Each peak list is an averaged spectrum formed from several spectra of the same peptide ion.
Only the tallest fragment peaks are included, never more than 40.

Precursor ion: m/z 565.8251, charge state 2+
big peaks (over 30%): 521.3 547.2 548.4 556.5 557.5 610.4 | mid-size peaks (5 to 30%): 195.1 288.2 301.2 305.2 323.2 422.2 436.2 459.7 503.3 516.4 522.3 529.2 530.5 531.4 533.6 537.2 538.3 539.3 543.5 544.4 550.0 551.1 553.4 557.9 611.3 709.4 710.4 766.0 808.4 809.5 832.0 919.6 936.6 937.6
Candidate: GHQVVPAPLGR - confident
PTMs: none | Monoisotopic mass: 1129.6356 Da | Protein's organism: Schizosaccharomyces pombe
Peak annotations: 610.4 is y6, 709.4 is y7, 808.4 is y8, 936.6 is y9, 537.2 is y10(2+), 195.1 is b2, 323.2 is b3, 422.2 is b4, 521.3 is b5, 919.6 is y9-NH3, 305.2 is b3-H2O, 503.3 is b5-H2O, 556.5 is precursor-H2O(2+), 522.3 is b5+i, 611.3 is y6+i, 710.4 is y7+i, 809.5 is y8+i, 937.6 is y9+i

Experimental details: The sample derives from Schizosaccharomyces pombe. Note that fragmentation was by CID. MS2 resolution: low (0.5 m/z tolerance).